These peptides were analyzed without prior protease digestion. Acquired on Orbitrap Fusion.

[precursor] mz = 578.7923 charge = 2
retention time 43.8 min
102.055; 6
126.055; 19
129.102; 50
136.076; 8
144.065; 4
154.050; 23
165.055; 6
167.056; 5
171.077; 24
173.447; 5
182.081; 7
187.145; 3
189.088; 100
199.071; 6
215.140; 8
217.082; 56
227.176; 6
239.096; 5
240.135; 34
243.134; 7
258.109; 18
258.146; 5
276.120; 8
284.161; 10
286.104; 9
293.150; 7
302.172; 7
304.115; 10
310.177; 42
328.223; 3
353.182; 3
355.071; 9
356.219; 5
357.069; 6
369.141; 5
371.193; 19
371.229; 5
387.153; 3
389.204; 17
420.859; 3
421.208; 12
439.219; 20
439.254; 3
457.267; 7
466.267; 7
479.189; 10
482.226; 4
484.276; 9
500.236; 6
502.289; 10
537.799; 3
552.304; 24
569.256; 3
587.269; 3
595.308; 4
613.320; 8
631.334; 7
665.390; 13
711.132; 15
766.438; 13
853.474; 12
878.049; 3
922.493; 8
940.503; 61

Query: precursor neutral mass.
Evaluating 2 × (m/z − 1.00728) gives 1155.570 Da.

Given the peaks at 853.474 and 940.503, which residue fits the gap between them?
That is a gap of 87.029, so it matches serine (S) (residue mass 87.032).

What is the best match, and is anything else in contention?
SESSTLLEKY
Certainty: 99%

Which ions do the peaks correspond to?
102.06 (E immonium); 136.08 (Y immonium); 182.08 (y1+); 187.15 (int TL-CO); 189.09 (a2+); 199.07 (b2-H2O+); 215.14 (int TL); 217.08 (b2+); 227.18 (int LL); 240.14 (int EK-H2O); 243.13 (int LE); 258.15 (int EK); 276.12 (a3+); 284.16 (int STL-H2O); 286.10 (b3-H2O+); 293.15 (y2-NH3+); 302.17 (int STL); 304.12 (b3+); 310.18 (y2+); 328.22 (int TLL); 356.22 (int LLE); 371.23 (int LEK); 389.20 (int SSTL); 421.21 (y3-H2O+); 439.22 (y3+); 457.27 (int TLLE); 552.30 (y4+); 587.27 (b6-H2O+); 665.39 (y5+); 766.44 (y6+); 853.47 (y7+); 922.49 (y8-H2O+); 940.50 (y8+)

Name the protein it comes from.
Serine/threonine-protein kinase DCLK2 (DCLK2, Q8N568), residues 385 to 394.

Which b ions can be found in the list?
b2 and b3.

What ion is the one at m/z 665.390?
The ion y5+ accounts for m/z 665.390: the last 5 residues (LLEKY), charge 1+.